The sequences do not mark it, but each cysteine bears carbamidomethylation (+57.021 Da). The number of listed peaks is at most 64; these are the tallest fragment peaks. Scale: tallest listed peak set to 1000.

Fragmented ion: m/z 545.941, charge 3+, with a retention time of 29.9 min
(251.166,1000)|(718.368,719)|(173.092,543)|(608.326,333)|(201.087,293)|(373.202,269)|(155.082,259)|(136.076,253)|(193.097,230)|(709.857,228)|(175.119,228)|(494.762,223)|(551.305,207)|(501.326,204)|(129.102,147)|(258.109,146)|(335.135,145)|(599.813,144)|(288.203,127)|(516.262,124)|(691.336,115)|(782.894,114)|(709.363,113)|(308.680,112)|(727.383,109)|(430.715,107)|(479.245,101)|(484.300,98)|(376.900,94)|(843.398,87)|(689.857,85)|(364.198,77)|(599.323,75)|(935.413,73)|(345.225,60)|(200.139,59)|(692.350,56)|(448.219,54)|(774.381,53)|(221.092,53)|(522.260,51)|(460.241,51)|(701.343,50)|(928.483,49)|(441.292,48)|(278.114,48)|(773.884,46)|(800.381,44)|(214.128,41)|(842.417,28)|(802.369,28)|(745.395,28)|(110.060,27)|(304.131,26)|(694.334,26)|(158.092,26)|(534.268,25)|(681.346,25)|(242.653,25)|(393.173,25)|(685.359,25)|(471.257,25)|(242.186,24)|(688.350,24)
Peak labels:
136.076	immonium Y
158.092	y1-NH3
173.092	a2
175.119	y1
193.097	int(GY-CO)
201.087	b2
214.128	int(GR)
221.092	int(GY)
242.186	int(LK)
242.653	y4-NH3 2+
251.166	y4 2+
258.109	b3
278.114	int(YN)
288.203	y2
308.680	y5 2+
335.135	int(GYN)
364.198	y6-H2O 2+
373.202	y6 2+
430.715	y7 2+
448.219	int(GYNL)
460.241	y11 3+
471.257	int(NLKD)
479.245	y12 3+
484.300	y4-NH3
494.762	y8 2+
501.326	y4
522.260	y13 3+
551.305	y9 2+
599.323	y5-NH3
599.813	y10-NH3 2+
608.326	y10 2+
681.346	y11-NH3 2+
689.857	y11 2+
709.363	y12-H2O 2+
709.857	y12-NH3 2+
718.368	y12 2+
727.383	y6-H2O
745.395	y6
773.884	y13-H2O 2+
774.381	y13-NH3 2+
782.894	y13 2+
842.417	y7-H2O
843.398	y7-NH3
Proposed sequence: AEGYNLKDEDGRLR [very strong]
Mods: none | Chemical formula: C68H110N22O25 | Calculated mass: 1634.8012 Da | Intensity explained: 83% | Bond coverage: 12 of 13 | Taxon: Homo sapiens | Neutral mass: 1634.801 Da

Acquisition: The origin of the sample is Homo sapiens. Peptides were produced with trypsin as the protease. Peptide fragmentation: HCD.